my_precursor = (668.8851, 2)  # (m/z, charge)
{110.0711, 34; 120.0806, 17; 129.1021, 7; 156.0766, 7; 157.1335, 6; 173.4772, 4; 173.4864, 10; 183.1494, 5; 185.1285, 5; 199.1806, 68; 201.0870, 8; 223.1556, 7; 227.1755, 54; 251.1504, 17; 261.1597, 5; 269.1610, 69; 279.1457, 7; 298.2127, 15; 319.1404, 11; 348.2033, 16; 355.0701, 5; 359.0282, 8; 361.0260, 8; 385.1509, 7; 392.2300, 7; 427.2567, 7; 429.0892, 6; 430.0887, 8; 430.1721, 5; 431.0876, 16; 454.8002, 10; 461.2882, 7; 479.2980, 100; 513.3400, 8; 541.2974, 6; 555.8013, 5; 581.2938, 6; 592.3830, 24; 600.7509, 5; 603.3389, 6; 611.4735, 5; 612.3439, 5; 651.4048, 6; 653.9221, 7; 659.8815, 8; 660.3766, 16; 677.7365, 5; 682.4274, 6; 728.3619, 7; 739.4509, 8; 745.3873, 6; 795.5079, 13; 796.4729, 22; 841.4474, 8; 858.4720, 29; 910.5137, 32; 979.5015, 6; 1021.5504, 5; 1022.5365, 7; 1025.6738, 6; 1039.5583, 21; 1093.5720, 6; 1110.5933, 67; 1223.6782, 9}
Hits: {"ILAENGFLPIHL": "99%"}
Modifications: none | Chemical formula: C64H101N15O16 | Mass error: +0.4 ppm | Backbone bonds with an ion: 10 of 11 | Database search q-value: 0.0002 | Source protein: Sodium/potassium-transporting ATPase subunit alpha-1 (ATP1A1, P05023) | Stretches of unproven order: P9-I10
Fragment annotation:
{110.0711, 34 [immonium H]; 120.0806, 17 [immonium F]; 129.1021, 7 [unknown]; 156.0766, 7 [unknown]; 157.1335, 6 [int. LA-CO]; 173.4772, 4 [unknown]; 173.4864, 10 [unknown]; 183.1494, 5 [unknown]; 185.1285, 5 [int. LA]; 199.1806, 68 [a2]; 201.0870, 8 [int. AE]; 223.1556, 7 [unknown]; 227.1755, 54 [b2]; 251.1504, 17 [y2-H2O]; 261.1597, 5 [int. FL]; 269.1610, 69 [y2]; 279.1457, 7 [unknown]; 298.2127, 15 [b3]; 319.1404, 11 [int. NGF]; 348.2033, 16 [int. PIH]; 355.0701, 5 [unknown]; 359.0282, 8 [unknown]; 361.0260, 8 [unknown]; 385.1509, 7 [unknown]; 392.2300, 7 [unknown]; 427.2567, 7 [b4]; 429.0892, 6 [unknown]; 430.0887, 8 [unknown]; 430.1721, 5 [unknown]; 431.0876, 16 [unknown]; 454.8002, 10 [unknown]; 461.2882, 7 [y4-H2O]; 479.2980, 100 [y4]; 513.3400, 8 [unknown]; 541.2974, 6 [b5]; 555.8013, 5 [y10²⁺]; 581.2938, 6 [b6-NH3]; 592.3830, 24 [y5]; 600.7509, 5 [unknown]; 603.3389, 6 [b11²⁺]; 611.4735, 5 [unknown]; 612.3439, 5 [y11²⁺]; 651.4048, 6 [unknown]; 653.9221, 7 [unknown]; 659.8815, 8 [prec-H2O²⁺]; 660.3766, 16 [prec-NH3²⁺]; 677.7365, 5 [unknown]; 682.4274, 6 [unknown]; 728.3619, 7 [b7-NH3]; 739.4509, 8 [y6]; 745.3873, 6 [b7]; 795.5079, 13 [unknown]; 796.4729, 22 [y7]; 841.4474, 8 [b8-NH3]; 858.4720, 29 [b8]; 910.5137, 32 [y8]; 979.5015, 6 [unknown]; 1021.5504, 5 [y9-H2O]; 1022.5365, 7 [y9-NH3]; 1025.6738, 6 [unknown]; 1039.5583, 21 [y9]; 1093.5720, 6 [y10-NH3]; 1110.5933, 67 [y10]; 1223.6782, 9 [y11]}

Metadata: The sample was taken from Homo sapiens. Peptides analyzed as is, no protease digest. Instrument: Orbitrap Fusion (fragmentation by HCD).